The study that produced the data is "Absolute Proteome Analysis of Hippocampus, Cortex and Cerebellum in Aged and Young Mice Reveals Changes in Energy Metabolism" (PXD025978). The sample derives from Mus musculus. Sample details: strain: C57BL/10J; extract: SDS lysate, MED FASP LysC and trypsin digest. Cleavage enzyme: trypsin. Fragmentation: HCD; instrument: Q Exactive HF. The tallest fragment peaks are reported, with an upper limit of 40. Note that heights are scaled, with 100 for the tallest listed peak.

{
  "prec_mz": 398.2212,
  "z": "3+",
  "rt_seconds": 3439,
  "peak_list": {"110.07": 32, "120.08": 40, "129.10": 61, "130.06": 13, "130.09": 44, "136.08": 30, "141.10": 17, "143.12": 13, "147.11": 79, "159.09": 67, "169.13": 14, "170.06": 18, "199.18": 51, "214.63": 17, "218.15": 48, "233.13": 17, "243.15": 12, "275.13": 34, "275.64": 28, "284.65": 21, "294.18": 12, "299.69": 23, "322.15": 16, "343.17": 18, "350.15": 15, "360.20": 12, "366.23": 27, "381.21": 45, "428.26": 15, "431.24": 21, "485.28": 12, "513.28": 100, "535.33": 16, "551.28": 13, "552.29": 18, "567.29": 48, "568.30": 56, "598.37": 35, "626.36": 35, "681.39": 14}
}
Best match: GREIGLWYAK 0.99
PTMs: none; Theoretical neutral mass: 1191.6400 Da; Matched intensity: 56%; Backbone bonds with an ion: 6 of 9; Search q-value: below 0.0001; From protein: ATP-dependent DNA/RNA helicase DHX36 (Dhx36, Q8VHK9); Protein positions: 52-61; Taxon: Mus musculus; Observed mass: 1191.642 Da
Assignments:
- y1-H2O+, 129.10
- y1-NH3+, 130.09
- Y immonium, 136.08
- y1+, 147.11
- W immonium, 159.09
- y2+, 218.15
- y4-NH3++, 275.64
- int(WY-CO), 322.15
- b3+, 343.17
- int(WY), 350.15
- y3+, 381.21
- a5+, 485.28
- b5+, 513.28
- y4+, 567.29
- a6+, 598.37
- b6+, 626.36